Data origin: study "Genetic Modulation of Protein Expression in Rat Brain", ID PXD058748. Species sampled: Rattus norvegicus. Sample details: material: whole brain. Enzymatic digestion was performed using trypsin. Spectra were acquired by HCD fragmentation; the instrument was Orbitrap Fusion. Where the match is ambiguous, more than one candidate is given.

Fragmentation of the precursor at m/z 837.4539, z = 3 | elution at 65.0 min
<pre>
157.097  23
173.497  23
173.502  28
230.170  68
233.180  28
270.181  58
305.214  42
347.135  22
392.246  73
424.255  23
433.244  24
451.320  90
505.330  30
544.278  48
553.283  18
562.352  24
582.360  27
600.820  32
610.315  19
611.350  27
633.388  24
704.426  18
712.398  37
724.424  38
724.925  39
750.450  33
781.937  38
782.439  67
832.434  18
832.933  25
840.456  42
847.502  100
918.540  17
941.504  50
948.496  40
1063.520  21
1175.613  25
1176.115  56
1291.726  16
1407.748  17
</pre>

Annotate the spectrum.
451.32 is y1, 582.36 is y2, 750.45 is y4, 847.50 is y5, 424.26 is y5^2, 918.54 is y6, 724.42 is y10^2, 781.94 is y11^2, 392.25 is b1, 505.33 is b2, 562.35 is b3, 633.39 is b4, 704.43 is b5, 948.50 is b7, 1063.52 is b8, 610.32 is b9^2, 832.43 is b13^2, 305.21 is cleaved tag, 724.93 is y10^2 iso1, 782.44 is y11^2 iso1, 832.93 is b13^2 iso1

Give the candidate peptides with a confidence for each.
[TMTpro]-SIGAAEDDRPYLAPPAMK[TMTpro]
Match probability: 99%
Next best: none found

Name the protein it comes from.
SH3 and multiple ankyrin repeat domains protein 1 (Shank1, Q9WV48), residues 898 to 915.